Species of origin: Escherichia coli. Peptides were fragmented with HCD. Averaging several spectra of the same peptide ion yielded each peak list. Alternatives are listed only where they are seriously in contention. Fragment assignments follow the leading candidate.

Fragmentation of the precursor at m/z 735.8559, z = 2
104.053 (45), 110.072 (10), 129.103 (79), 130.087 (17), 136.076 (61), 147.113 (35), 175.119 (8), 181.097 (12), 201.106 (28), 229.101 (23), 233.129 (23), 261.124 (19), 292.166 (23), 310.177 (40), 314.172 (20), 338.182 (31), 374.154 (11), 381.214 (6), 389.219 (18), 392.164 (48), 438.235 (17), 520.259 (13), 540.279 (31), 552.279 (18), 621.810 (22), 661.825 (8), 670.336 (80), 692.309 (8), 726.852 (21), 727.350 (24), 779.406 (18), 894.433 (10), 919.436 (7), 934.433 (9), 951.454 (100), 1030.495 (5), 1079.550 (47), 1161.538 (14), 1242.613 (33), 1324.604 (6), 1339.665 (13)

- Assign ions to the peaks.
  y1 +K 147.113; y2 +Y 310.177; y3 +A 381.214; y4 +G 438.235; y5 +N 552.279; y7 +NI 779.406; y8 +D 894.433; y9 +G 951.454; y10 +K 1079.550; y10++ 540.279; y11 +Y 1242.613; y11++ 621.810; y12 +P 1339.665; y12++ 670.336; b2 +MP 229.101; b3 +Y 392.164; b4 +K 520.259; b6 +GD 692.309; b8 +NI 919.436; b11 +NGA 1161.538; b12 +Y 1324.604; y1-H2O 129.103; y1-NH3 130.087; y2-H2O 292.166; y9-NH3 934.433; y12-NH3++ 661.825; b3-H2O 374.154; a2 201.106; parent-H2O++ 726.852; parent-NH3++ 727.350; internal PY-CO 233.129; internal PY 261.124; internal PYK 389.219; Imm-M 104.053; Imm-Y 136.076

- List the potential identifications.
  MPYKGDNINGAYK
ID confidence: 0.99

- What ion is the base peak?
  Ion y9 is the peak at m/z 951.454: the last 9 residues (GDNINGAYK), charge 1+.

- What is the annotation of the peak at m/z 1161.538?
  mz=1161.538; ion=b11; description=the first 11 residues (MPYKGDNINGA), charge 1+

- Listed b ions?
  b2, b3, b4, b6, b8, b11 and b12.

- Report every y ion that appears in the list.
  y1, y2, y3, y4, y5, y7, y8, y9, y10, y11 and y12.